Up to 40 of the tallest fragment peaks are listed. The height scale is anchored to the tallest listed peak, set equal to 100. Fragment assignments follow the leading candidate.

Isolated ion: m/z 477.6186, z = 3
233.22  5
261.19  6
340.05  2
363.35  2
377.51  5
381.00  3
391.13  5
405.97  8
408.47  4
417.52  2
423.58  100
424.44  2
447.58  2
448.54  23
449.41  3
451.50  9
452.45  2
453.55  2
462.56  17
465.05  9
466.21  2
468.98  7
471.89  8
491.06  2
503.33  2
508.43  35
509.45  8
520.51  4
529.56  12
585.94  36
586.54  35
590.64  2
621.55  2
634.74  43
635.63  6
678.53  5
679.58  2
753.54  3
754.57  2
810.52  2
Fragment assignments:
* 451.50 = y1 +K[+304.2071]
* 508.43 = y2 +G
* 621.55 = y3 +I
* 678.53 = y4 +G
* 408.47 = y5²⁺ +H
* 465.05 = y6²⁺ +L
* 529.56 = y7²⁺ +E
* 585.94 = y8²⁺ +I
* 634.74 = y9²⁺ +P
* 423.58 = y9³⁺
* 261.19 = b2 +YP
* 503.33 = b4 +IE
* 753.54 = b6 +LH
* 377.51 = b6²⁺
* 810.52 = b7 +G
* 405.97 = b7²⁺
* 462.56 = b8²⁺ +I
* 491.06 = b9²⁺ +G
* 233.22 = a2
* 471.89 = parent-H2O³⁺
* 452.45 = y1 isotope
* 509.45 = y2 isotope
* 679.58 = y4 isotope
* 754.57 = b6 isotope
Best hit: YPIELHGIGK[+304.2071]
Probability correct: 99%
Runners-up: none
Precursor error: +6.0 ppm
Cleavages seen: 9 of 9
Species: Homo sapiens
Precursor neutral mass: 1429.834 Da
Residues whose order the peaks leave open: none

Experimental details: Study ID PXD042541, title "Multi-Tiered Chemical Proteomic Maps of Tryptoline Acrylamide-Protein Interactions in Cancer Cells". Species sampled: Homo sapiens. Experimental condition: strain: Ramos; material: cells. Digestion: trypsin. The experiment used CID for fragmentation. Fragment tolerance: 0.5 m/z.